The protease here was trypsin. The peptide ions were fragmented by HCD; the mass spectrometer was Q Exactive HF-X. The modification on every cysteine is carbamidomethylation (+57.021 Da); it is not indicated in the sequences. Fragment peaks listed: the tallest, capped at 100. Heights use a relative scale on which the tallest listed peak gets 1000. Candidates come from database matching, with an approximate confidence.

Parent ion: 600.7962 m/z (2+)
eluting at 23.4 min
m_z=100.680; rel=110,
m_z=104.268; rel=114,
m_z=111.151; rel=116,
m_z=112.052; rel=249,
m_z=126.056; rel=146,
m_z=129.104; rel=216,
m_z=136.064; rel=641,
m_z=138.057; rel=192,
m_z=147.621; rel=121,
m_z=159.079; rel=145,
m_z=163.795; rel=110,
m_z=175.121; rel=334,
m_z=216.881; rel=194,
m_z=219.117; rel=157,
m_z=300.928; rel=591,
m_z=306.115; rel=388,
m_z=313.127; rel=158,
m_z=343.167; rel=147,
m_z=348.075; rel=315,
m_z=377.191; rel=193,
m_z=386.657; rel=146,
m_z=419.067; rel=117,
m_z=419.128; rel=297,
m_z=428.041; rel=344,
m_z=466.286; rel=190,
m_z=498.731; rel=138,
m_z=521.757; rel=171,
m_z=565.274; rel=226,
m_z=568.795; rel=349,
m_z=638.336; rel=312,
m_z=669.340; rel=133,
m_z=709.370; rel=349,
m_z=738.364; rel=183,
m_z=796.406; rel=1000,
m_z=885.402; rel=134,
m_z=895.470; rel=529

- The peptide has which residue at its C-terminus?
  Arginine (R)

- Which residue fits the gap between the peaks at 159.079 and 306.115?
  The match is methionine (M) with oxidation: gap 147.036, residue mass 147.035.

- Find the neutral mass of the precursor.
  By the relation M = (m/z − 1.00728) × 2, M is 1199.578 Da.

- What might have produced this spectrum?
  ASM(ox)VSAGDYKR
Confidence in the match: near certain, 99%

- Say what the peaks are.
  b2 = 159.079, y1 = 175.121, b3 = 306.115, y3 = 466.286, y9^2+ = 521.757, y10^2+ = 565.274, precursor-CH4SO^2+ = 568.795, y5 = 638.336, y6 = 709.370, y7 = 796.406, y8 = 895.470

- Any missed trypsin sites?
  The chain stayed uncut after K10, which makes 1.

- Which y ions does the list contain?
  y1, y3, y5, y6, y7, y8, y9 and y10.

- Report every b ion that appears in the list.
  b2 and b3.

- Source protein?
  Large ribosomal subunit protein bL35 (rpmI, A0A2R7ZZ79, Carnobacterium divergens), residues 47 to 57.